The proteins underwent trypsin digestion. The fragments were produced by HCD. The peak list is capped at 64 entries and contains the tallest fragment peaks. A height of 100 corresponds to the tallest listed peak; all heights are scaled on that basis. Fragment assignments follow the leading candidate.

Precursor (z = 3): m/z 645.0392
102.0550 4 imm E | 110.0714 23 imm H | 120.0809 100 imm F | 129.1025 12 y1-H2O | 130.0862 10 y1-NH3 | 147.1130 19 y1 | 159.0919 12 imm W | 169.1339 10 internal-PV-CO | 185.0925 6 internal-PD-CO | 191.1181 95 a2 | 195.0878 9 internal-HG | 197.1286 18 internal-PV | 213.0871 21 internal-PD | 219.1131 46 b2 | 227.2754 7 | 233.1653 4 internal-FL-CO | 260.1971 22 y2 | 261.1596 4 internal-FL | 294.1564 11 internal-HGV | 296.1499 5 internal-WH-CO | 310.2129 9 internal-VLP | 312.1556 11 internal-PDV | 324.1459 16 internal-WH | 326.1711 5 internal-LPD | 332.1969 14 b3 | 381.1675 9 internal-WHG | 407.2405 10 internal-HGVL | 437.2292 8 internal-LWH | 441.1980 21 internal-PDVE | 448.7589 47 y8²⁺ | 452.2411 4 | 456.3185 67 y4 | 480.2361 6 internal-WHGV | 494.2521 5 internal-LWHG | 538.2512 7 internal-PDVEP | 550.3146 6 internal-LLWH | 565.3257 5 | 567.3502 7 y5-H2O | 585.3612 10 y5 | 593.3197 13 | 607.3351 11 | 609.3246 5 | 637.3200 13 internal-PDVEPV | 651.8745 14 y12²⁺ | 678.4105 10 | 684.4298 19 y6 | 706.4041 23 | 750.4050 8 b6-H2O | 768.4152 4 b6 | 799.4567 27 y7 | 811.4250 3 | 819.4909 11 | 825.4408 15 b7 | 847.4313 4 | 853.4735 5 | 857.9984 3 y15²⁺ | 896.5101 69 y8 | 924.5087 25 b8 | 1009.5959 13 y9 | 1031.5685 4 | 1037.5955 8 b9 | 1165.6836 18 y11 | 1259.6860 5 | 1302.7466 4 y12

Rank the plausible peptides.
AFLLWHGVLPDVEPVIK
Match probability: 99%
Close rivals: none found

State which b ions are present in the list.
b2, b3, b6, b7, b8 and b9.

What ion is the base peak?
m/z 120.0809 corresponds to imm F, i.e. the immonium ion of phenylalanine.